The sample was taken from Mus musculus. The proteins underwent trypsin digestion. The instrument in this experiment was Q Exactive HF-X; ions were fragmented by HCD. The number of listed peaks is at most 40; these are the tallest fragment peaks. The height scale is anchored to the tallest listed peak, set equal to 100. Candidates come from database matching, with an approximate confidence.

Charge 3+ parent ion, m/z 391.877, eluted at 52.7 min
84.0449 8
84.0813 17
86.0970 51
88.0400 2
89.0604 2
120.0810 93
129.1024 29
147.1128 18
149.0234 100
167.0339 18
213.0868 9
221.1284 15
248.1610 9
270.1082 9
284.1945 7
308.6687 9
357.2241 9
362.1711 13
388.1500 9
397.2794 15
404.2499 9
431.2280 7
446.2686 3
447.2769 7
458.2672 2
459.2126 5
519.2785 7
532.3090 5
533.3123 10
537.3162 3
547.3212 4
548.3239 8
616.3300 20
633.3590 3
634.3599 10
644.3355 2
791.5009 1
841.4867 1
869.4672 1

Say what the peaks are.
120.0810 is F immonium; 129.1024 is y1-H2O; 616.3300 is y6; 147.1128 is y1; 84.0813 is K-NH3 immonium; 362.1711 is b3; 308.6687 is y6^2; 248.1610 is y2; 404.2499 is y4; 270.1082 is internal-PDG; 519.2785 is y5; 88.0400 is D immonium

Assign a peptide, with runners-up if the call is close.
VFDPVPDGVTK (99%)

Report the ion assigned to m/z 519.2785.
That peak, m/z 519.2785, is y5: the last 5 residues (DGVTK), charge 1+.

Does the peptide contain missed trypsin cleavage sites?
Zero missed sites.

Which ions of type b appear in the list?
b3.

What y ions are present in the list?
y1, y2, y4, y5 and y6.